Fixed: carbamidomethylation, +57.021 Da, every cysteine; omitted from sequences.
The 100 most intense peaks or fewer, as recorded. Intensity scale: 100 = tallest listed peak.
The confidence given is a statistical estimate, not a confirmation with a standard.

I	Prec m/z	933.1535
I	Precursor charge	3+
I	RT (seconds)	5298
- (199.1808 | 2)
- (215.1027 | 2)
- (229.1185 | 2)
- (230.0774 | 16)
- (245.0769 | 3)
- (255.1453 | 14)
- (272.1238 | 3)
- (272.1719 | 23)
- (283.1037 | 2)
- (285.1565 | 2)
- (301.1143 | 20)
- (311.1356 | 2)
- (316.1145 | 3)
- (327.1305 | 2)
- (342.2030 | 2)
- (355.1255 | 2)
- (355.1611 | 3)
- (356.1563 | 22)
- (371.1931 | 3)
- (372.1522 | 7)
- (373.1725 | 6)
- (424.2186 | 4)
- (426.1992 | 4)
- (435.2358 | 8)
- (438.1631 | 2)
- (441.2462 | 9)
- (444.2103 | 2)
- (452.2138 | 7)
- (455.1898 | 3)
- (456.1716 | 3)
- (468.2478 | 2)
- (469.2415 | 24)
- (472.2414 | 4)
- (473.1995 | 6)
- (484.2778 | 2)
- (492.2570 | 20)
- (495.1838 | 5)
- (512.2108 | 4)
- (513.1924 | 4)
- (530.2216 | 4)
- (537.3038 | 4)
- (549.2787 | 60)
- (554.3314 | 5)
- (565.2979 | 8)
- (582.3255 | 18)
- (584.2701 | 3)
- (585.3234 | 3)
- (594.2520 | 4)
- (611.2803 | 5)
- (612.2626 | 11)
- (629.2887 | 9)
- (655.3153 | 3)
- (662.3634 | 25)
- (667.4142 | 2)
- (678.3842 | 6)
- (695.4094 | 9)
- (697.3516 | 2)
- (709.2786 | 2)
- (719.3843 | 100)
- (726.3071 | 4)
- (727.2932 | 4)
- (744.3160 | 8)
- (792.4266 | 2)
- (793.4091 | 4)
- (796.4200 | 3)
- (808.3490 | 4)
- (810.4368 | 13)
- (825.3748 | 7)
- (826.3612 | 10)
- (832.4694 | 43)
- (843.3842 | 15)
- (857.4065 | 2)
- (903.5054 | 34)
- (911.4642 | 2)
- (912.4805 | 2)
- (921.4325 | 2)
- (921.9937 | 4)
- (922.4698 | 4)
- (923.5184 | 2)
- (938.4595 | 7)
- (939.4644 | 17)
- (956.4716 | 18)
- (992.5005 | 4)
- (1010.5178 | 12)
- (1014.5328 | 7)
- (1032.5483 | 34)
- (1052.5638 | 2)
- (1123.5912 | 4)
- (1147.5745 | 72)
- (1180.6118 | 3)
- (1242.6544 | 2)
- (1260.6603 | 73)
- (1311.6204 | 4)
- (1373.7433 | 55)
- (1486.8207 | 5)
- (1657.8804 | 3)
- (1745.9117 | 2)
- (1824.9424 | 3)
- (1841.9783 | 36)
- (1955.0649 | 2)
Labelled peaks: 272.1719 [y2], 435.2358 [y3], 492.2570 [y4], 549.2787 [y5], 662.3634 [y6], 719.3843 [y7], 832.4694 [y8], 903.5054 [y9], 1032.5483 [y10], 1147.5745 [y11], 1260.6603 [y12], 1373.7433 [y13], 1486.8207 [y14], 1657.8804 [y16], 1841.9783 [y18], 1955.0649 [y19], 230.0774 [b2], 301.1143 [b3], 372.1522 [b4], 473.1995 [b5], 530.2216 [b6], 629.2887 [b7], 744.3160 [b8], 843.3842 [b9], 956.4716 [b10], 1311.6204 [b14], 255.1453 [y2-NH3], 1014.5328 [y10-H2O], 1242.6544 [y12-H2O], 792.4266 [y15-NH3²⁺], 1824.9424 [y18-NH3], 912.4805 [y18-H2O²⁺], 283.1037 [b3-H2O], 355.1255 [b4-NH3], 455.1898 [b5-H2O], 456.1716 [b5-NH3], 512.2108 [b6-H2O], 513.1924 [b6-NH3], 611.2803 [b7-H2O], 612.2626 [b7-NH3], 726.3071 [b8-H2O], 727.2932 [b8-NH3], 825.3748 [b9-H2O], 826.3612 [b9-NH3], 938.4595 [b10-H2O], 215.1027 [int VD], 229.1185 [int LD], 245.0769 [int DE], 272.1238 [int GVD], 285.1565 [int GNI], 316.1145 [int DEA], 342.2030 [int LLD], 356.1563 [int PSGN], 371.1931 [int GVDV], 373.1725 [int TGVD], 469.2415 [int PSGNI], 582.3255 [int PSGNIL]
Leading candidate: DNAATGVDVIPSGNILLDEALGIGGYPR - 0.99
PTMs: none
Elemental formula: C122H197N33O42
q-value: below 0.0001
Neutral mass: 2796.439 Da
Stretches of unproven order: D1-N2, P11-S12, G13-N14, P27-R28

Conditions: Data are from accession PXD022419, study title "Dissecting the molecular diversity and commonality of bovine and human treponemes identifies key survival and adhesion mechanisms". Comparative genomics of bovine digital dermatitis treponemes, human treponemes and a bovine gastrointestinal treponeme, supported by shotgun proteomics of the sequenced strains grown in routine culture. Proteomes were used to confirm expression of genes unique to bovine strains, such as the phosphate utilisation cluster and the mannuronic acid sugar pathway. The sample: organism: Treponema phagedenis; material: cell pellet. The protease used was trypsin. Instrument of acquisition: Q Exactive.